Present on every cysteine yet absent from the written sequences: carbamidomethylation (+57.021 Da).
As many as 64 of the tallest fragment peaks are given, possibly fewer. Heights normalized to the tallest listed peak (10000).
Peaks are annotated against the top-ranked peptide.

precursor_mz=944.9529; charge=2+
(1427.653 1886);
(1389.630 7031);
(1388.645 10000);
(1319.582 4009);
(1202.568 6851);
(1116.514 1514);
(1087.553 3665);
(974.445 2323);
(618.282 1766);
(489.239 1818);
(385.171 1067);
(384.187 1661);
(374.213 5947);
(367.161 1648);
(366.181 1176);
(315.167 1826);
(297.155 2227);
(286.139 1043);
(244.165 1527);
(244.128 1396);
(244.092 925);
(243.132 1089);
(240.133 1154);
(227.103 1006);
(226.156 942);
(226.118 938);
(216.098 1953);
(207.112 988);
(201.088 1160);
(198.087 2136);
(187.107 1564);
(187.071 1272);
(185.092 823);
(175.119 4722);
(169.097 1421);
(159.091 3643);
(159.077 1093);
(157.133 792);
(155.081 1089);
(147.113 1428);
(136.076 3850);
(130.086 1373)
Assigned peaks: 175.12 y1 +R; 374.21 y3 +QA; 489.24 y4 +D; 618.28 y5 +E; 974.45 y8 +EQV; 1087.55 y9 +L; 1202.57 y10 +D; 1388.65 y11 +W; 216.10 b2 +QS; 315.17 b3 +V; 198.09 b2-H2O; 297.16 b3-H2O; 384.19 b4-H2O; 385.17 b4-NH3; 169.10 internal SV-H2O; 187.11 internal SV; 243.13 internal LE; 244.09 internal DQ; 159.09 immonium W
Top hit: QSVSVWDLEQVEDQAR (99%)
Calculated monoisotopic mass: 1887.8963 Da; Cleavages seen: 10 of 15; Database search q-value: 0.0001; Neutral mass: 1887.891 Da

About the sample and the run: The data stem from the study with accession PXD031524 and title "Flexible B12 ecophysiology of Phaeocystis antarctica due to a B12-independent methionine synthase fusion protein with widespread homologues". Source organism: Phaeocystis antarctica. The study examines how the Antarctic haptophyte Phaeocystis antarctica responds to a matrix of iron and vitamin B12 conditions, testing whether it requires B12. Cultures were analysed by label-free shotgun proteomics with proteogenomics, which detected a B12-independent methionine synthase fusion protein (MetE-fusion). The protein sample was treated with trypsin for digestion. Spectrometer: Q Exactive.